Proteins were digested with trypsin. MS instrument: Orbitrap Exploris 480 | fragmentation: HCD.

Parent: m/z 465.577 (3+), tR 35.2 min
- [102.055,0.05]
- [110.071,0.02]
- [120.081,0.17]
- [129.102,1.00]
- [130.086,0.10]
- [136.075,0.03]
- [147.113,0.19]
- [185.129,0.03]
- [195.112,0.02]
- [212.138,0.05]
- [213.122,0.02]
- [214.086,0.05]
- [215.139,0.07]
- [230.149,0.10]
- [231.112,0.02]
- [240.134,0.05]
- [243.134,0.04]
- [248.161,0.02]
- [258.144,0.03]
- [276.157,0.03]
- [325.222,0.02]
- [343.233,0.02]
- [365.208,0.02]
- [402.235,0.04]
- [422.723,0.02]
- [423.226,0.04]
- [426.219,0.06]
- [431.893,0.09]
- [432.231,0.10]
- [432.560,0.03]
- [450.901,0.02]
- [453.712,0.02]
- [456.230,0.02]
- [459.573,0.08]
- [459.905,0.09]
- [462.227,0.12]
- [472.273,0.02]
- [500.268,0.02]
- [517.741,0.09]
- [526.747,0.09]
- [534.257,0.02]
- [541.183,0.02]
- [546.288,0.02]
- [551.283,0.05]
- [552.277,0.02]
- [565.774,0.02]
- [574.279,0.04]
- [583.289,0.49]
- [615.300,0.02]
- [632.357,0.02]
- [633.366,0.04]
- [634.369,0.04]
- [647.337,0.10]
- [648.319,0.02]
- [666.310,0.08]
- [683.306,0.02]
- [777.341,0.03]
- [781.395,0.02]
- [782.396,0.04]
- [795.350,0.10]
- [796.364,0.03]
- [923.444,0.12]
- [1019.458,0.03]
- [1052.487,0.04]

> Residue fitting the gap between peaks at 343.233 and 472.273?
Taking the difference yields 129.040, in agreement with glutamate (E), residue mass 129.043.

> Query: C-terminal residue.
Lysine (K)

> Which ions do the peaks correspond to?
* 147.11 = y1
* 276.16 = y2
* 423.23 = y3
* 551.28 = y4
* 666.31 = y5
* 795.35 = y6
* 923.44 = y7
* 462.23 = y7 2+
* 1052.49 = y8
* 526.75 = y8 2+
* 583.29 = y9 2+
* 647.34 = y10 2+
* 431.89 = y10 3+
* 230.15 = b2
* 343.23 = b3
* 472.27 = b4
* 365.21 = b6 2+
* 422.72 = b7 2+
* 129.10 = y1-H2O
* 130.09 = y1-NH3
* 258.14 = y2-H2O
* 534.26 = y4-NH3
* 777.34 = y6-H2O
* 453.71 = y7-NH3 2+
* 517.74 = y8-H2O 2+
* 574.28 = y9-H2O 2+
* 212.14 = b2-H2O
* 213.12 = b2-NH3
* 325.22 = b3-H2O
* 459.57 = parent-H2O 3+
* 459.91 = parent-NH3 3+
* 215.14 = int LE-CO
* 243.13 = int LE
* 500.27 = int LEKE
* 102.06 = imm. E
* 120.08 = imm. F
* 432.23 = y10 3+ 13C

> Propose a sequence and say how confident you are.
  TKLEKEDQFEK (0.99)